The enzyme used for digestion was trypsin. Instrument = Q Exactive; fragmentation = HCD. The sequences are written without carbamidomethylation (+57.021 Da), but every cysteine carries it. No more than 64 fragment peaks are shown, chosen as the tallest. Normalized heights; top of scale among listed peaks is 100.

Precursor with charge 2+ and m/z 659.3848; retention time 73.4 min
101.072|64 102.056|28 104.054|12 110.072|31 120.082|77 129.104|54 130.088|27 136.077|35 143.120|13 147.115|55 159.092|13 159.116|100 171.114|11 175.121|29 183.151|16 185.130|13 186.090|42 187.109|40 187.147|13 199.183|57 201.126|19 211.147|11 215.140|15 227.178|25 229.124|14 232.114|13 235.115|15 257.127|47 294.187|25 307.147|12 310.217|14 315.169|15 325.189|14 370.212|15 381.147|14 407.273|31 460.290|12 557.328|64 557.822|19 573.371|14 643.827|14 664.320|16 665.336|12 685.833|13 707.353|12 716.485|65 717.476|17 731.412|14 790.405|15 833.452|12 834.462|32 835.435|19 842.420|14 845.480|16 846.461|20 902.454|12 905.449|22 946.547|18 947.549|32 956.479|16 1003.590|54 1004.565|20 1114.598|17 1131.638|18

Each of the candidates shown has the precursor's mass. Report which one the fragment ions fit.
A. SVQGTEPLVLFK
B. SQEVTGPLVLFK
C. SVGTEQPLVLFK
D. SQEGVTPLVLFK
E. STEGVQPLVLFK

A, namely SVQGTEPLVLFK.

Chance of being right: 99%
Fragment annotation: 101.072 Imm-Q; 102.056 Imm-E; 120.082 Imm-F; 129.104 y1-H2O; 130.088 y1-NH3; 147.115 y1; 159.116 a2; 187.109 b2; 294.187 y2; 310.217 internal PLV; 315.169 b3; 407.273 y3; 557.328 y10-H2O++; 557.822 y10-NH3++; 716.485 y6; 946.547 y8; 1003.590 y9; 1114.598 y10-NH3; 1131.638 y10